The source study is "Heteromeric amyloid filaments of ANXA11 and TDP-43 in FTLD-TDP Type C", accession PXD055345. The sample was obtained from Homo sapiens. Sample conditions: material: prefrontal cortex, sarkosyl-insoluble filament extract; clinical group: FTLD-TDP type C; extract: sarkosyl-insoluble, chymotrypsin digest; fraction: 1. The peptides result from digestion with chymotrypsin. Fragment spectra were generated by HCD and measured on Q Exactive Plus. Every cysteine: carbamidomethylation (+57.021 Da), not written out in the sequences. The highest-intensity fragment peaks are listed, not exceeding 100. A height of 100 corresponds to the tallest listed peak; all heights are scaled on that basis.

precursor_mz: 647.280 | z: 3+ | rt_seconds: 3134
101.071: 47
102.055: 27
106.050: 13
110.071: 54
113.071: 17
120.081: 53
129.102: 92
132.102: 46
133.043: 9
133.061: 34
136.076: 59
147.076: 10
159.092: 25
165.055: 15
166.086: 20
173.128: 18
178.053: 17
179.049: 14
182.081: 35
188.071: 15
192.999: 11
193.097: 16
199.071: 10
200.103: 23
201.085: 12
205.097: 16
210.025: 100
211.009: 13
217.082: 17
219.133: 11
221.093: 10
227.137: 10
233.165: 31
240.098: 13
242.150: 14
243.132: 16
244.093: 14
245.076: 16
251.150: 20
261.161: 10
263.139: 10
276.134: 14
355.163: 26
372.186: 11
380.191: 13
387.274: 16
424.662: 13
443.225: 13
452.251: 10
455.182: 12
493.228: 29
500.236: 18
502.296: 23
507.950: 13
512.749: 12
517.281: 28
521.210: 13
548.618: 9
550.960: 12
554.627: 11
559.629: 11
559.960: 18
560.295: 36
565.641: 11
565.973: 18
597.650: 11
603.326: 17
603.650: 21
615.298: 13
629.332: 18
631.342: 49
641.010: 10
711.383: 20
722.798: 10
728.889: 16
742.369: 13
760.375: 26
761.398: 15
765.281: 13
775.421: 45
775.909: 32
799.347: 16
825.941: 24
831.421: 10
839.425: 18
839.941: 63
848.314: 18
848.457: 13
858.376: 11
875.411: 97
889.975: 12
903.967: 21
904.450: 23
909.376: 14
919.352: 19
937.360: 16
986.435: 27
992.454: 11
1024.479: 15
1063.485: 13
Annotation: 101.071 [Q immonium] | 102.055 [E immonium] | 110.071 [H immonium] | 132.102 [y1] | 136.076 [Y immonium] | 193.097 [a2] | 221.093 [b2] | 372.186 [y6-17^2] | 387.274 [y3] | 424.662 [b7-18^2] | 493.228 [y8-18^2] | 502.296 [y4] | 521.210 [b4] | 631.342 [y5] | 742.369 [y6-18] | 760.375 [y6] | 765.281 [b6] | 848.314 [b7-18] | 858.376 [y7-17] | 875.411 [y7] | 909.376 [a8] | 919.352 [b8-18] | 937.360 [b8] | 986.435 [y8-17]
Proposed peptide: GYYHDETAQDEEDRVL [99%]
Mods: none
Formula: C82H118N22O33
Bond coverage: 10 of 15
Protein: Pleckstrin homology domain-containing family B member 1 (PLEKHB1, Q9UF11)
Protein's organism: Homo sapiens
Neutral mass: 1938.818 Da
Order not fixed by the main ion series: G1-Y2, Y3-H4, D5-E6, T7-A8, R14-V15